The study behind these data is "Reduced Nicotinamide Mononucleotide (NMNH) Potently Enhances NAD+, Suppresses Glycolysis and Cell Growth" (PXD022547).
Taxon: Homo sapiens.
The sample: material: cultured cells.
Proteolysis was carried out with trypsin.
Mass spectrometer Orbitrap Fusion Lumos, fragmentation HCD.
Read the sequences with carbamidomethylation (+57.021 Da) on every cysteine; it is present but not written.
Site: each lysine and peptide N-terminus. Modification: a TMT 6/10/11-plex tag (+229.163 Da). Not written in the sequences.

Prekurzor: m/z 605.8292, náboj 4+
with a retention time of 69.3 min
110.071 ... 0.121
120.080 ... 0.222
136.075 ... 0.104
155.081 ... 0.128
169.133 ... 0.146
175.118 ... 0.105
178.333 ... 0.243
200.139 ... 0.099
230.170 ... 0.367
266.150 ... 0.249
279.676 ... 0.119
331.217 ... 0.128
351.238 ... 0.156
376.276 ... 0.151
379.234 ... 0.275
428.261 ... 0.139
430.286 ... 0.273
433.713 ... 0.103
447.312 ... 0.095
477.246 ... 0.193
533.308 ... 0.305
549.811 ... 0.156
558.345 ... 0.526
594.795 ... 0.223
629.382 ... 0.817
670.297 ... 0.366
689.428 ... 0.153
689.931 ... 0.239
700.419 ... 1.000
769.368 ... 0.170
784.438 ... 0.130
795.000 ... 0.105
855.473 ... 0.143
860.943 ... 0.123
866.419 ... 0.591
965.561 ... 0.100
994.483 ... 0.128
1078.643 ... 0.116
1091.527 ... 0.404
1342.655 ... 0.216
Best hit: TVQAAPPALPGPPGAPVNMYSR (99%)
Modifications: only the fixed ones
Calculated mass: 2419.2885 Da
Error: -0.3 ppm
Share of listed intensity explained: 74%
Cleavages seen: 14 of 21
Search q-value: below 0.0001
Protein: Protein transport protein Sec16A (SEC16A, O15027)
Protein positions: 2163-2184
Observed mass: 2419.288 Da
Ions assigned: Y immonium (136.075), int(PG) (155.081), y1 (175.118), intact tag (230.170), int(APP) (266.150), b1 (331.217), int(PPAL) (379.234), b2 (430.286), y7^2+ (433.713), int(PGPPGA) (477.246), int(PPALPG) (533.308), b3 (558.345), y11^2+ (594.795), b4 (629.382), y5 (670.297), b5 (700.419), y6 (769.368), y17^2+ (860.943), y7 (866.419), b8 (965.561), y9 (994.483), b9 (1078.643), y10 (1091.527), y13 (1342.655)